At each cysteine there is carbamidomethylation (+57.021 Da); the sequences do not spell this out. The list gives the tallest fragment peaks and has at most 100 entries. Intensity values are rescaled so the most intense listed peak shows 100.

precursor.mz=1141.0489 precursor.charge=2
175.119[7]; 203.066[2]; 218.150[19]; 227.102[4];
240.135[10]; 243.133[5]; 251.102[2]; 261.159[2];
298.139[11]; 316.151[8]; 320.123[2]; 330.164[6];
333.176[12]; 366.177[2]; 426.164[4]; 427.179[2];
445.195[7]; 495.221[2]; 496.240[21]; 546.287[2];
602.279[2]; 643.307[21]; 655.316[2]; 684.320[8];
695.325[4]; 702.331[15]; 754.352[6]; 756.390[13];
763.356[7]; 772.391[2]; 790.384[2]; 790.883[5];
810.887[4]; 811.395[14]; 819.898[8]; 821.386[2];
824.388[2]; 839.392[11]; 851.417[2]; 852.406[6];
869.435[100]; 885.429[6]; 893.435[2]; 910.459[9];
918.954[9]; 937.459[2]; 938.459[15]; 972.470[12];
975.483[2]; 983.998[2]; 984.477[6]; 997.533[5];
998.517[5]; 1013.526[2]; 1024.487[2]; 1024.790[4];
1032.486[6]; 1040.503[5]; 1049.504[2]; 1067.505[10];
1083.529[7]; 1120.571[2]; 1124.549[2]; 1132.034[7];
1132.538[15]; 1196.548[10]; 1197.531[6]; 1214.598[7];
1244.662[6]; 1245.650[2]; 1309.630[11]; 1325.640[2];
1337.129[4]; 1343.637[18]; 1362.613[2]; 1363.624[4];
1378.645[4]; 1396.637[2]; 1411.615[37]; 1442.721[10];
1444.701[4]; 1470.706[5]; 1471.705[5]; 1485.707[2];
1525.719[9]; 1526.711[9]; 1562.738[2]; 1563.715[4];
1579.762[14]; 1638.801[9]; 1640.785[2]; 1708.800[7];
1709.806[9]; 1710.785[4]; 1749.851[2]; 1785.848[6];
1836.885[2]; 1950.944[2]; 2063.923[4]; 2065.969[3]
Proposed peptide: DSIEKEHVEEISELFYDAK [high]
Chemical formula: C101H153N23O37
Calculated mass: 2280.0798 Da
Precursor error: +1.5 ppm
Cleavages seen: 17 of 18
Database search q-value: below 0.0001
Measured neutral mass: 2280.083 Da
Order not shown by the fragments: A18-K19
Explained peaks: 203.066: b2; 218.150: y2; 243.133: internal IE; 261.159: internal LF; 298.139: b3-H2O; 316.151: b3; 330.164: internal SIE; 333.176: y3; 366.177: internal EHV; 426.164: internal FYD; 427.179: b4-H2O; 445.195: b4; 495.221: internal EHVE; 496.240: y4; 643.307: y5; 655.316: b11++; 684.320: b6-H2O; 702.331: b6; 754.352: b13-H2O++; 756.390: y6; 763.356: b13++; 790.384: y13++; 810.887: b14-H2O++; 811.395: b14-NH3++; 819.898: b14++; 821.386: b7-H2O; 839.392: b7; 885.429: y7; 893.435: b15++; 910.459: a8; 918.954: y15++; 938.459: b8; 972.470: y8; 1032.486: b17++; 1049.504: b9-H2O; 1067.505: b9; 1083.529: y18++; 1132.034: prec-H2O++; 1132.538: prec-NH3++; 1196.548: b10; 1214.598: y10; 1309.630: b11; 1325.640: y11-H2O; 1343.637: y11; 1378.645: b12-H2O; 1396.637: b12; 1442.721: y12; 1525.719: b13; 1526.711: b13 M+1; 1562.738: y13-NH3; 1579.762: y13; 1638.801: b14; 1708.800: y14; 1709.806: y14 M+1; 1785.848: b15; 1836.885: y15; 2063.923: b17

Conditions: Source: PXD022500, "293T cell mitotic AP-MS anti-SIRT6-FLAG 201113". The origin of the sample is Homo sapiens. Recorded for this sample: strain: HEK293T; material: cells; treatment: paclitaxel (mitotic arrest); time: mitosis; medium: DMEM with 10% fetal bovine serum; extract: anti-FLAG immunoprecipitation, in-gel digest. Proteolysis: trypsin. Spectra were acquired by HCD fragmentation; the instrument was Q Exactive HF.